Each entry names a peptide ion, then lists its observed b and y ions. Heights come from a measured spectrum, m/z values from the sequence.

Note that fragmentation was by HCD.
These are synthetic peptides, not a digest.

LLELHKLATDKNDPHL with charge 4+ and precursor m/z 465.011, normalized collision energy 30
132.102 ... 78 [y1+]
227.175 ... 120 [b2+]
269.161 ... 214 [y2+]
356.218 ... 31 [b3+]
366.214 ... 999 [y3+]
367.732 ... 7 [b6++]
459.601 ... 11 [b12+++]
463.581 ... 54 [y12+++]
470.230 ... 19 [y8++]
481.241 ... 17 [y4+]
497.944 ... 27 [b13+++]
501.276 ... 82 [y13+++]
505.749 ... 13 [y9++]
544.290 ... 145 [y14+++]
562.291 ... 28 [y10++]
567.830 ... 21 [b10++]
575.981 ... 41 [b15+++]
581.984 ... 205 [y15+++]
595.283 ... 62 [y5+]
626.338 ... 77 [y11++]
694.868 ... 75 [y12++]
723.378 ... 31 [y6+]
734.456 ... 18 [b6+]
746.412 ... 21 [b13++]
751.410 ... 43 [y13++]
815.931 ... 18 [y14++]
838.405 ... 22 [y7+]
939.453 ... 17 [y8+]
1010.490 ... 18 [y9+]
1123.574 ... 15 [y10+]

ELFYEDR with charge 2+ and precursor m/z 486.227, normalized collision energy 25
175.119 ... 78 [y1+]
243.134 ... 253 [b2+]
290.146 ... 227 [y2+]
291.630 ... 82 [y4++]
365.164 ... 495 [y5++]
390.202 ... 30 [b3+]
419.188 ... 685 [y3+]
421.706 ... 21 [y6++]
553.266 ... 2 [b4+]
582.252 ... 999 [y4+]
729.320 ... 786 [y5+]
842.404 ... 19 [y6+]

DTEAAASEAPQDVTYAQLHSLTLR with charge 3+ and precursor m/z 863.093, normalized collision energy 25
175.119 ... 117 [y1+]
217.082 ... 71 [b2+]
346.124 ... 140 [b3+]
417.162 ... 263 [b4+]
488.199 ... 242 [b5+]
559.236 ... 221 [b6+]
646.268 ... 48 [b7+]
871.465 ... 999 [y15++]
906.984 ... 477 [y16++]
967.568 ... 65 [y8+]
971.505 ... 226 [y17++]
1015.021 ... 465 [y18++]
1038.605 ... 84 [y9+]
1050.540 ... 440 [y19++]
1086.058 ... 267 [y20++]
1121.577 ... 133 [y21++]

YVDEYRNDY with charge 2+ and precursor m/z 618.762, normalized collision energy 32
182.081 ... 30 [y1+]
263.139 ... 114 [b2+]
297.108 ... 11 [y2+]
378.166 ... 48 [b3+]
411.151 ... 7 [y3+]
507.209 ... 7 [b4+]
528.225 ... 4 [b8++]
567.252 ... 80 [y4+]
730.315 ... 247 [y5+]
826.373 ... 10 [b6+]
859.358 ... 212 [y6+]
940.416 ... 10 [b7+]
974.385 ... 999 [y7+]
1055.443 ... 32 [b8+]
1073.453 ... 157 [y8+]

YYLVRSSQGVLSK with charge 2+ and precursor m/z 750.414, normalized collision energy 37
147.113 ... 512 [y1+]
234.145 ... 999 [y2+]
327.134 ... 495 [b2+]
347.229 ... 434 [y3+]
440.218 ... 166 [b3+]
805.441 ... 101 [y8+]
997.510 ... 102 [b8+]
1054.532 ... 965 [b9+]
1060.611 ... 116 [y10+]
1153.600 ... 805 [b10+]
1173.695 ... 142 [y11+]
1266.684 ... 248 [b11+]
1353.716 ... 132 [b12+]

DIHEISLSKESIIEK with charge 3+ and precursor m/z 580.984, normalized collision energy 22
147.113 ... 199 [y1+]
229.118 ... 140 [b2+]
276.155 ... 103 [y2+]
348.172 ... 45 [b6++]
359.703 ... 20 [y6++]
366.177 ... 280 [b3+]
389.239 ... 39 [y3+]
423.750 ... 101 [y7++]
467.266 ... 122 [y8++]
495.220 ... 80 [b4+]
502.324 ... 15 [y4+]
512.277 ... 63 [b9++]
523.808 ... 54 [y9++]
567.324 ... 139 [y10++]
576.798 ... 157 [b10++]
589.356 ... 124 [y5+]
608.304 ... 81 [b5+]
620.314 ... 57 [b11++]
623.866 ... 238 [y11++]
676.856 ... 96 [b12++]
688.388 ... 600 [y12++]
695.336 ... 86 [b6+]
718.398 ... 247 [y6+]
733.398 ... 145 [b13++]
756.917 ... 999 [y13++]
797.920 ... 139 [b14++]
808.420 ... 23 [b7+]
846.493 ... 34 [y7+]
895.452 ... 59 [b8+]
933.525 ... 48 [y8+]

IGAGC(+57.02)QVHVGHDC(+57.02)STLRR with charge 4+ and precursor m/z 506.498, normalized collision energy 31
171.113 ... 95 [b2+]
175.119 ... 30 [y1+]
242.150 ... 10 [b3+]
396.711 ... 116 [y6++]
446.555 ... 8 [y11+++]
454.224 ... 6 [y7++]
490.243 ... 10 [b10++]
522.264 ... 20 [y13+++]
522.754 ... 9 [y8++]
551.265 ... 125 [y9++]
575.607 ... 84 [y14+++]
594.614 ... 285 [y15+++]
600.799 ... 119 [y10++]
618.293 ... 367 [y16+++]
637.300 ... 999 [y17+++]
669.328 ... 285 [y11++]
718.862 ... 180 [y12++]
782.892 ... 119 [y13++]
792.414 ... 9 [y6+]
862.907 ... 26 [y14++]
891.418 ... 84 [y15++]

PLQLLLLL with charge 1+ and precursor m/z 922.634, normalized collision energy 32
211.144 ... 298 [b2+]
245.186 ... 104 [y2+]
339.203 ... 999 [b3+]
452.287 ... 692 [b4+]
565.371 ... 466 [b5+]
678.455 ... 199 [b6+]

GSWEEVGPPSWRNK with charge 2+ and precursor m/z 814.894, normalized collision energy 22
147.113 ... 26 [y1+]
331.140 ... 30 [b3+]
417.257 ... 46 [y3+]
460.183 ... 89 [b4+]
585.307 ... 124 [y10++]
589.225 ... 215 [b5+]
603.336 ... 30 [y4+]
649.828 ... 142 [y11++]
688.294 ... 280 [b6+]
742.868 ... 255 [y12++]
745.315 ... 224 [b7+]
786.384 ... 91 [y13++]
787.421 ... 109 [y6+]
884.474 ... 594 [y7+]
941.495 ... 999 [y8+]
1040.564 ... 293 [y9+]
1169.606 ... 107 [y10+]
1368.633 ... 34 [b12+]